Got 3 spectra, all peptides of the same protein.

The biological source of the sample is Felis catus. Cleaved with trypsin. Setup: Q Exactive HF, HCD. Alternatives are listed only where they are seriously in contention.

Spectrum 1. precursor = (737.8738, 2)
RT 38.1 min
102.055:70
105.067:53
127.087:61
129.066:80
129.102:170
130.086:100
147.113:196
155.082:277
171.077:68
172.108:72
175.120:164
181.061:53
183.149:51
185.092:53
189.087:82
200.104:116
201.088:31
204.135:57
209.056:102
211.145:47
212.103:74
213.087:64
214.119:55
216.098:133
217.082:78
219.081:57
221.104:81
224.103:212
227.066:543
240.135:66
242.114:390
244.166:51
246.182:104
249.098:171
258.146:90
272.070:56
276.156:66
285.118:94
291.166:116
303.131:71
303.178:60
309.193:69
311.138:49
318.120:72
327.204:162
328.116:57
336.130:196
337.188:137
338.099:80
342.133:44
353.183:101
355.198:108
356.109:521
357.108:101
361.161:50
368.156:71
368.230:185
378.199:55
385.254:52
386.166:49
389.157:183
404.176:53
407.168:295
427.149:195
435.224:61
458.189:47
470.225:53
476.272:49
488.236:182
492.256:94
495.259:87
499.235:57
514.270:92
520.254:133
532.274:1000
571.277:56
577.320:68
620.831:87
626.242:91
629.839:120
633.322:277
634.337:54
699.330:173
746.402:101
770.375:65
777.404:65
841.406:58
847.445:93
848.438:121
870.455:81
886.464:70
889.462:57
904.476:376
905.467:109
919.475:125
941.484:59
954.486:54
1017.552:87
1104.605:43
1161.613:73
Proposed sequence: TDPGSLGTLTPGSSGK
Confidence in the match: 99%
Fragment matches:
- y1, 147.11
- y2, 204.14
- y3, 291.17
- y4, 378.20
- y5, 435.22
- y6, 532.27
- y7, 633.32
- y8, 746.40
- y9, 847.45
- y10, 904.48
- y11, 1017.55
- y12, 1104.61
- y13, 1161.61
- y14++, 629.84
- b2, 217.08
- b5, 458.19
- b6, 571.28
- y1-H2O, 129.10
- y1-NH3, 130.09
- y6-H2O, 514.27
- y10-H2O, 886.46
- y14-H2O++, 620.83
- a2, 189.09
- int PGS-H2O, 224.10
- int GSL-H2O, 240.14
- int PGS, 242.11
- int GSL, 258.15
- int PGSL, 355.20
- int PGSSG, 386.17

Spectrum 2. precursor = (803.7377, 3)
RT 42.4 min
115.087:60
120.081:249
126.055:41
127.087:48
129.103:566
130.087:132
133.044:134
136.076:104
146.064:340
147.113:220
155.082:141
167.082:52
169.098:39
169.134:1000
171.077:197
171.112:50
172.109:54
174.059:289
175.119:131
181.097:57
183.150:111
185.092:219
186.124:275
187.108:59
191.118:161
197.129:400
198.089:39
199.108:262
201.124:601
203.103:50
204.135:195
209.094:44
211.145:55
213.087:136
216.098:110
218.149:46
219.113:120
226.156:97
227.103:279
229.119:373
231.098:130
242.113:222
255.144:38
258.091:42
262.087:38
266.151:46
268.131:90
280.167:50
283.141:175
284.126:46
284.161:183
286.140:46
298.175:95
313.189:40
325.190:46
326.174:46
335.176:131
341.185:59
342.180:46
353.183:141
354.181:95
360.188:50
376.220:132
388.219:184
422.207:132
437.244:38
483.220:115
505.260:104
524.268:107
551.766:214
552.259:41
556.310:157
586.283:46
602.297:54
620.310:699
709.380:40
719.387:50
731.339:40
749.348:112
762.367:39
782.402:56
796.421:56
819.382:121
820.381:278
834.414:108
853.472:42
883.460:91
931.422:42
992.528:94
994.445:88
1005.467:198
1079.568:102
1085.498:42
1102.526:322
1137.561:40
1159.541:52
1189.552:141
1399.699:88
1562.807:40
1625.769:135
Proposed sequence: VEPVSSGKPEPLSPGQAEPTSMGK
Confidence in the match: 99%
Fragment matches:
- y1, 147.11
- y2, 204.14
- y3, 335.18
- y4, 422.21
- y6, 620.31
- y7, 749.35
- y8, 820.38
- y10, 1005.47
- y11, 1102.53
- y11++, 551.77
- y12, 1189.55
- y14, 1399.70
- y16, 1625.77
- b2, 229.12
- b3, 326.17
- y1-H2O, 129.10
- y1-NH3, 130.09
- y2-H2O, 186.12
- y2-NH3, 187.11
- y6-H2O, 602.30
- y7-H2O, 731.34
- y9-NH3, 931.42
- y11-NH3, 1085.50
- y12-H2O++, 586.28
- a2, 201.12
- a3, 298.18
- int SPG, 242.11
- int PVS-H2O, 266.15
- int PTS-H2O, 268.13
- int PGQ, 283.14
- int PVS, 284.16
- int PTS, 286.14
- int PGQA, 354.18
- int SSGK, 360.19
- int PEPL, 437.24
- int PGQAE, 483.22
- int PVSSGK, 556.31

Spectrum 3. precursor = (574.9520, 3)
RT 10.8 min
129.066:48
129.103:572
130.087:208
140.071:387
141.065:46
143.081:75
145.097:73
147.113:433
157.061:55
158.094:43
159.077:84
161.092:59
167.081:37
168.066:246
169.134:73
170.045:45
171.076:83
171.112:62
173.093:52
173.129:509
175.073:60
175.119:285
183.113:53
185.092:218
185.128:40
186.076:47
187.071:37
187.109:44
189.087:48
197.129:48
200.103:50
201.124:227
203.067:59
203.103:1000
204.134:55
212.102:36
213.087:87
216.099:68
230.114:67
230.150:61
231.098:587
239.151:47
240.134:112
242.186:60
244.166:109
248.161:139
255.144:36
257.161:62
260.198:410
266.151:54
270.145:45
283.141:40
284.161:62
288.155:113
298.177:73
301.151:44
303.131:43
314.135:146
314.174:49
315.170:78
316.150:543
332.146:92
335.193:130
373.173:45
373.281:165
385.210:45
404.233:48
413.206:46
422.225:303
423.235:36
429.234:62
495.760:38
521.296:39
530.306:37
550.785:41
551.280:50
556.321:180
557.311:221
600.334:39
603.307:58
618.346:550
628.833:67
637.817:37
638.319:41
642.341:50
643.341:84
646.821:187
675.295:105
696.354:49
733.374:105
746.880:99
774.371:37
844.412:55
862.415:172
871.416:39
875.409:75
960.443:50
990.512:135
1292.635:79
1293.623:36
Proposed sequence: TETVSSQKEDPVSSTK
Confidence in the match: 99%
Fragment matches:
- y1, 147.11
- y2, 248.16
- y3, 335.19
- y4, 422.23
- y5, 521.30
- y6, 618.35
- y7, 733.37
- y8, 862.42
- y9, 990.51
- y9++, 495.76
- y11++, 603.31
- y12, 1292.64
- y12++, 646.82
- y13++, 696.35
- y14++, 746.88
- b2, 231.10
- b3, 332.15
- y1-H2O, 129.10
- y1-NH3, 130.09
- y2-H2O, 230.15
- y6-H2O, 600.33
- y10-H2O++, 550.79
- y10-NH3++, 551.28
- y12-H2O++, 637.82
- b2-H2O, 213.09
- b3-H2O, 314.14
- b4-H2O, 413.21
- b8-NH3, 844.41
- a2, 203.10
- int SS-H2O, 157.06
- int ST-CO, 161.09
- int PV-CO, 169.13
- int ST-H2O, 171.08
- int TV-CO, 173.13
- int SS, 175.07
- int TV-H2O, 183.11
- int VS, 187.11
- int ST, 189.09
- int PV, 197.13
- int TV, 201.12
- int SQ, 216.10
- int QK, 257.16
- int PVS-H2O, 266.15
- int TVS-H2O, 270.15
- int PVS, 284.16
- int TVS, 288.16
- int SSQ, 303.13
- int KED, 373.17
- y12-H2O++ isotope, 638.32

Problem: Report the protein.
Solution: G protein-regulated inducer of neurite outgrowth C-terminal domain-containing protein (GPRIN1, A0ABI7ZHQ7).

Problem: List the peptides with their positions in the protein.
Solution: TDPGSLGTLTPGSSGK (264-279), VEPVSSGKPEPLSPGQAEPTSMGK (385-408), TETVSSQKEDPVSSTK (409-424).

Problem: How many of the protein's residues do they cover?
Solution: 6%, that is 56 of 963 residues.